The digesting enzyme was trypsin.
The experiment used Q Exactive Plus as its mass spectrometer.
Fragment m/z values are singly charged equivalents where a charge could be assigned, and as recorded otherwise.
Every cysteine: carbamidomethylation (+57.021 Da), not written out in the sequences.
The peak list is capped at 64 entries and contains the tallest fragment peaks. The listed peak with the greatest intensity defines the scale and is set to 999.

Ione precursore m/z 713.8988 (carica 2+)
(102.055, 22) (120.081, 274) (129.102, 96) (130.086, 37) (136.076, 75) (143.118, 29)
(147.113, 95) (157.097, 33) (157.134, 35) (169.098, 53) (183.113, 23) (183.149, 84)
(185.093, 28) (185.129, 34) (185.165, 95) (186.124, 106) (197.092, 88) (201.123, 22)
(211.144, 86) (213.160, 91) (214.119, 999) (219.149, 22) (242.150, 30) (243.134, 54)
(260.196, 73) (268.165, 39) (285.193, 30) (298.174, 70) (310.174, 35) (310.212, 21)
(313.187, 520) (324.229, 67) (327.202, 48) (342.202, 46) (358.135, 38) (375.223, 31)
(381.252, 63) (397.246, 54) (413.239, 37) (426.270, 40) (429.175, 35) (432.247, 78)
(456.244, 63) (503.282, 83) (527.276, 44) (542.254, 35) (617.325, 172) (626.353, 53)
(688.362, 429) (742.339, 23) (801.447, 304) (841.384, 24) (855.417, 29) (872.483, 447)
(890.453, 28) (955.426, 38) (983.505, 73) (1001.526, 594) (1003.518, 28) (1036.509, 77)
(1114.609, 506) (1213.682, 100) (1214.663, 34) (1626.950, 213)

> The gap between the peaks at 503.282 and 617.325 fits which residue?
That is a gap of 114.043, so it matches asparagine (N) (residue mass 114.043).

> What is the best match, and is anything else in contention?
VNVLEAIANAGDIK (secure)

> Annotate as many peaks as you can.
102.055 imm. E, 129.102 y1-H2O, 130.086 y1-NH3, 147.113 y1, 157.134 int. AI-CO, 185.129 int. AI, 185.165 int. VL-CO, 186.124 a2, 197.092 b2-NH3, 213.160 int. VL, 214.119 b2, 243.134 int. LE, 260.196 y2, 285.193 a3, 313.187 b3, 327.202 int. NVL, 342.202 int. VLE, 358.135 int. NAGD, 375.223 y3, 413.239 int. VLEA, 426.270 b4, 432.247 y4, 456.244 int. NVLE, 503.282 y5, 617.325 y6, 626.353 b6, 688.362 y7, 801.447 y8, 872.483 y9, 1001.526 y10, 1114.609 y11, 1213.682 y12

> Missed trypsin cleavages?
None.